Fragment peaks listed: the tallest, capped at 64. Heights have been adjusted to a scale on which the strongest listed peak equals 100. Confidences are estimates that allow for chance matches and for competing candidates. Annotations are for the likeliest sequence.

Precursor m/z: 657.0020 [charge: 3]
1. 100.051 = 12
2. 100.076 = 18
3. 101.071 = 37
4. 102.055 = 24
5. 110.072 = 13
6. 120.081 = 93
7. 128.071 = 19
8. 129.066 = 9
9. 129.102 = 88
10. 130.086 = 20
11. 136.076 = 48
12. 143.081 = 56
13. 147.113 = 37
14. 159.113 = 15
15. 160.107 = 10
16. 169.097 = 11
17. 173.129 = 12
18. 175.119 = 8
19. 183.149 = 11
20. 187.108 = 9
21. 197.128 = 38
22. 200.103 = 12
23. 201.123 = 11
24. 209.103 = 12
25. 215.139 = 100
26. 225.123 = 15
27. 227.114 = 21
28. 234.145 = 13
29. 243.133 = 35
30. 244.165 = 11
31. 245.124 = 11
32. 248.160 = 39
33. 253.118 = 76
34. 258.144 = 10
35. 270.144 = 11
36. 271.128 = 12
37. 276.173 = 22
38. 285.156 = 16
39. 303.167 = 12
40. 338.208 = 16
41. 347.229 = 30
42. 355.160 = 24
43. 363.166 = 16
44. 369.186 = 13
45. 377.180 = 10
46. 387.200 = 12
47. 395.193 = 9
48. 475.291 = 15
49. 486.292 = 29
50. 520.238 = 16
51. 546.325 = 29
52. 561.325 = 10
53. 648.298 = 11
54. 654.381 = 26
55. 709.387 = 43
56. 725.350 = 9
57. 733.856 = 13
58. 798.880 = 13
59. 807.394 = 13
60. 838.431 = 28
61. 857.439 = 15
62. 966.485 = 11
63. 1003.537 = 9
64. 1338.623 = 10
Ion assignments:
| m/z | ion |
|---|---|
| 147.113 | y1 +K |
| 248.160 | y2 +T |
| 347.229 | y3 +V |
| 475.291 | y4 +Q |
| 546.325 | y5 +A |
| 709.387 | y6 +Y |
| 838.431 | y7 +E |
| 966.485 | y8 +Q |
| 1338.623 | y11 +EDQ |
| 733.856 | y12^2+ +K |
| 807.394 | y13^2+ +F |
| 243.133 | b2 +EL |
| 129.102 | y1-18 |
| 130.086 | y1-17 |
| 725.350 | y12-17^2+ |
| 798.880 | y13-17^2+ |
| 225.123 | b2-18 |
| 338.208 | b3-18 |
| 857.439 | b7-18 |
| 102.055 | a1 |
| 215.139 | a2 |
| 173.129 | int(VT-28) |
| 200.103 | int(AQ) |
| 201.123 | int(VT) |
| 258.144 | int(KE) |
| 363.166 | int(YAQ) |
| 520.238 | int(FKED) |
| 101.071 | imm(Q) |
| 120.081 | imm(F) |
| 136.076 | imm(Y) |
Peptide call: ELIFKEDQQEYAQVTK
Est. probability: 99%
Mods: none | Molecular formula: C88H137N21O30 | Calculated monoisotopic mass: 1967.9840 Da | Backbone bonds with an ion: 12 of 15 | Measured neutral mass: 1967.984 Da | Residues whose order the peaks leave open: E1-L2, E6-Q8

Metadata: The sample comes from Drosophila melanogaster. Protease: trypsin. Fragment spectra were generated by HCD and measured on Q Exactive.